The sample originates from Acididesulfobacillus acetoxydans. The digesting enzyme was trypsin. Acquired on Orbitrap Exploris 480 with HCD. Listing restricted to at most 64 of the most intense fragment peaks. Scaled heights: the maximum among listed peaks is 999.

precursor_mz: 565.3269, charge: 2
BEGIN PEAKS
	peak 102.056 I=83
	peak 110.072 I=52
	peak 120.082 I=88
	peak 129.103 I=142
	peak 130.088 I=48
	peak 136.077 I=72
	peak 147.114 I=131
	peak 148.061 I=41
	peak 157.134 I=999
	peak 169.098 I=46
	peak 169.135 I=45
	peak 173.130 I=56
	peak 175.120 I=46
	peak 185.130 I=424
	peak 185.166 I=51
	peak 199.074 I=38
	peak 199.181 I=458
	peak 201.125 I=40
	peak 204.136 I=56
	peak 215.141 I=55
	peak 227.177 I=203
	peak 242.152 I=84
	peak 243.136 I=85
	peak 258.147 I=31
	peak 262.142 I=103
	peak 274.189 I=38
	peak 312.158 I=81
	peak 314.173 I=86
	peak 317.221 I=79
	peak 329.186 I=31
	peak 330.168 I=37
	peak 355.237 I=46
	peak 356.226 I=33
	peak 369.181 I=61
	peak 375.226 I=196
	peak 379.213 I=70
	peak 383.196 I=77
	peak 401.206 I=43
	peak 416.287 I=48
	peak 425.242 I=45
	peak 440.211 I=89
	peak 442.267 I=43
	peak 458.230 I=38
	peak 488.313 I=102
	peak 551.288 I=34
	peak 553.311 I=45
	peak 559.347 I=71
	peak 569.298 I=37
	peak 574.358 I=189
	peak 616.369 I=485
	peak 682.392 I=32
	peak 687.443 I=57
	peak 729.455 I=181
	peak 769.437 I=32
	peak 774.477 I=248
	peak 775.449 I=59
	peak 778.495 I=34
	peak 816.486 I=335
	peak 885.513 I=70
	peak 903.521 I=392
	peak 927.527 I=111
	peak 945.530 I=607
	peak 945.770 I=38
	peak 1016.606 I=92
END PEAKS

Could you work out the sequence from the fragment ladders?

Precursor neutral mass is 1128.639 Da (m/z 565.3269, charge state 2+).

y-ion ladder, read starting at the C-terminus, from H2O plus a proton (19.018):
y1 147.114: +128.096 = K
y2 262.142: +115.028 = D
y3 375.226: +113.084 = L/I
y4 488.313: +113.087 = L/I
y5 559.347: +71.034 = A
y6 616.369: +57.022 = G
y7 729.455: +113.086 = L/I
y8 816.486: +87.031 = S
y9 945.530: +129.044 = E
Last y ion to whole peptide (MH+): 184.12 = perhaps A + L/I (order unknown)

b-ion ladder, read starting at the N-terminus, from a single proton (1.007):
b2 185.130: +184.123 = perhaps A + L/I (order unknown)
b3 314.173: +129.043 = E
b4 401.206: +87.033 = S

Together the steps give [gap 184.123]ESLGALLDK, with each open stretch written as its mass. Read L as L or I.

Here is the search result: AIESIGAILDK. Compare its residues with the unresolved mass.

Gap 184.123 -> AI (184.121)
The peptide's calculated mass is 1128.639 Da.

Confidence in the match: 0.99
Annotated peaks:
  102.056 imm E
  129.103 y1-H2O
  130.088 y1-NH3
  147.114 y1
  157.134 a2
  173.130 int SI-CO
  185.130 b2
  199.181 int IL-CO
  201.125 int SI
  215.141 int IE-CO
  227.177 int IL
  242.152 int IGA
  243.136 int IE
  258.147 int SIG
  262.142 y2
  312.158 int IES-H2O
  314.173 b3
  329.186 int SIGA
  330.168 int IES
  355.237 int IGAI
  356.226 y7-H2O++
  375.226 y3
  383.196 b4-H2O
  401.206 b4
  488.313 y4
  559.347 y5
  616.369 y6
  729.455 y7
  816.486 y8
  927.527 y9-H2O
  945.530 y9